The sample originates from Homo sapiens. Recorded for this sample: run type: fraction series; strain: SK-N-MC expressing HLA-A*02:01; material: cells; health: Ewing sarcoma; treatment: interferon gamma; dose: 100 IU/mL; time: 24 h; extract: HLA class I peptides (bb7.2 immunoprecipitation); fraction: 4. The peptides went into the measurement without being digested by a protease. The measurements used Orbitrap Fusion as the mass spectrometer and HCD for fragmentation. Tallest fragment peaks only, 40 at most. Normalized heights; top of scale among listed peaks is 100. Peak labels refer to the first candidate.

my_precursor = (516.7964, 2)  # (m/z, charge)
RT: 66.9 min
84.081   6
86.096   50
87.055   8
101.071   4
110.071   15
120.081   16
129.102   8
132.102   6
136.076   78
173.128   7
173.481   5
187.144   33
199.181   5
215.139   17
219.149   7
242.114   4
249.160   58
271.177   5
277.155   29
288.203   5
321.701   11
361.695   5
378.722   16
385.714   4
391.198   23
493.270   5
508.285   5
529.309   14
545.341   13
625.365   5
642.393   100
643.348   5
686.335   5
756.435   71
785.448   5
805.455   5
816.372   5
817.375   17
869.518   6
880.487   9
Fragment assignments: 86.096 imm(L/I); 87.055 imm(N); 132.102 y1; 136.076 imm(Y); 242.114 internal-PGS; 249.160 a2; 271.177 y2-NH3; 277.155 b2; 288.203 y2; 321.701 y6^2+; 378.722 y7^2+; 391.198 b3; 508.285 p-NH3^2+; 545.341 y5; 625.365 y6-NH3; 642.393 y6; 756.435 y7; 869.518 y8
Leading candidate: YLNPGSIRL - very high
Mods: none; Monoisotopic mass: 1031.5764 Da; Explained intensity: 71%; Cleavages seen: 6 of 8; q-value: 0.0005; From protein: Probable ATP-dependent RNA helicase DDX20 (DDX20, Q9UHI6); Species: Homo sapiens; Measured neutral mass: 1031.578 Da; Order taken from the database: G5-I7